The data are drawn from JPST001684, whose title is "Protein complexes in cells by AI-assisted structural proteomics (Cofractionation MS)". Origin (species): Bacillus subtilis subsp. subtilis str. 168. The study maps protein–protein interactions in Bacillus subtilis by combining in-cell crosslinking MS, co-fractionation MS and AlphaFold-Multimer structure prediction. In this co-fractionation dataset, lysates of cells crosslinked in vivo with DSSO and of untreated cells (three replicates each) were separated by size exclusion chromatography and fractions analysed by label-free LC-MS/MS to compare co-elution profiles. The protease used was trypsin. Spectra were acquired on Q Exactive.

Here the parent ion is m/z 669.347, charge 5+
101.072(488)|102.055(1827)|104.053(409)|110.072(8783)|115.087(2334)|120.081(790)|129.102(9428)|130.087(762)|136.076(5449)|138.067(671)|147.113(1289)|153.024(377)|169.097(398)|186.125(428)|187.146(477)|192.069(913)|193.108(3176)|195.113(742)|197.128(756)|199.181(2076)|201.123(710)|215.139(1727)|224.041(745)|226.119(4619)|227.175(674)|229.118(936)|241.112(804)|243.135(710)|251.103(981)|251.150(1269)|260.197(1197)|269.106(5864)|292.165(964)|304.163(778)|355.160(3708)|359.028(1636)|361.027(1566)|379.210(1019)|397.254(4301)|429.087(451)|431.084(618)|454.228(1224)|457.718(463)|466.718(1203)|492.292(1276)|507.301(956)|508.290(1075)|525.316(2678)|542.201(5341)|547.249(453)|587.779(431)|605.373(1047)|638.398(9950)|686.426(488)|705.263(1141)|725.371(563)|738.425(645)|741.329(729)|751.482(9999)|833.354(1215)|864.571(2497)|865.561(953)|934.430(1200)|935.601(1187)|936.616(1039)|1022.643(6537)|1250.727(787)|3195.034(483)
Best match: HMGTDYKVEIEGKDYTPQEVSAIILQHLK, probability 0.99
PTMs: none | Backbone bonds with an ion: 18 of 28 | Source protein: Chaperone protein DnaK (dnaK, P17820) | Residues: 70-98 | Observed mass: 3341.699 Da
Fragment ions: [(101.072, "Q immonium"), (102.055, "E immonium"), (104.053, "M immonium"), (110.072, "H immonium"), (129.102, "y1-H2O"), (130.087, "y1-NH3"), (136.076, "Y immonium"), (147.113, "y1"), (186.125, "internal GK"), (199.181, "internal II-CO"), (201.123, "internal VE-CO"), (215.139, "internal EI-CO"), (226.119, "internal PQ"), (227.175, "internal II"), (229.118, "internal VE"), (241.112, "a2"), (243.135, "internal EI"), (251.150, "internal HL"), (260.197, "y2"), (269.106, "b2"), (292.165, "internal YK"), (355.160, "internal PQE"), (379.210, "internal LQH"), (397.254, "y3"), (454.228, "internal PQEV"), (457.718, "b8-H2O^2"), (466.718, "b8^2"), (492.292, "internal ILQH"), (507.301, "y4-H2O"), (508.290, "y4-NH3"), (525.316, "y4"), (542.201, "b5"), (587.779, "b10^2"), (638.398, "y5"), (705.263, "b6"), (738.425, "y13^2"), (741.329, "b19^3"), (751.482, "y6"), (833.354, "b7"), (864.571, "y7"), (934.430, "b16^2"), (935.601, "y8"), (1022.643, "y9"), (1250.727, "y11")]